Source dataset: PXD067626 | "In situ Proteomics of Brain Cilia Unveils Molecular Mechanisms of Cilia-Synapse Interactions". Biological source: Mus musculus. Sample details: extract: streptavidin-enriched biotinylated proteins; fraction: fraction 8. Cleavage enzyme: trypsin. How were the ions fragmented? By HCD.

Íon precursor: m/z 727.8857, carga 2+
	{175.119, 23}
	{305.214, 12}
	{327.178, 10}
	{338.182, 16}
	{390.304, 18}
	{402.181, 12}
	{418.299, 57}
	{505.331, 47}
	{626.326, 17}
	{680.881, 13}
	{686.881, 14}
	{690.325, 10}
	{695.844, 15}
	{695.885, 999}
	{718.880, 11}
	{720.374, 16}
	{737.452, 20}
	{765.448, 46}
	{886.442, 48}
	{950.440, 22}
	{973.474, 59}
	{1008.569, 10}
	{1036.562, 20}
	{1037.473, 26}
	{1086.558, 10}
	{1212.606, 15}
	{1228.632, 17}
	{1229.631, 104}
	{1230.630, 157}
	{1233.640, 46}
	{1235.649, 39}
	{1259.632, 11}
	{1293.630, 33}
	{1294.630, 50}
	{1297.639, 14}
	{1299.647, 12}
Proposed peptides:
- (tmtpro)-LSPYPSSPM(ox)R (90%)
Modifications: a TMTpro tag on the N-terminus and oxidation on M9
Molecular formula: C58[13C]7H104N14[15N]2O19S
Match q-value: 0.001
Neutral mass: 1453.757 Da
Labelled peaks: 695.885 precursor-CH4SO++, 973.474 y9-CH4SO, 418.299 b1, 886.442 y8-CH4SO, 505.331 b2, 765.448 b4, 1037.473 y9, 175.119 y1, 950.440 y8, 737.452 a4, 1036.562 b7, 390.304 a1, 626.326 y6-CH4SO, 305.214 cleaved tag, 402.181 y3-NH3, 718.880 precursor-H2O++, 1008.569 a7, 690.325 y6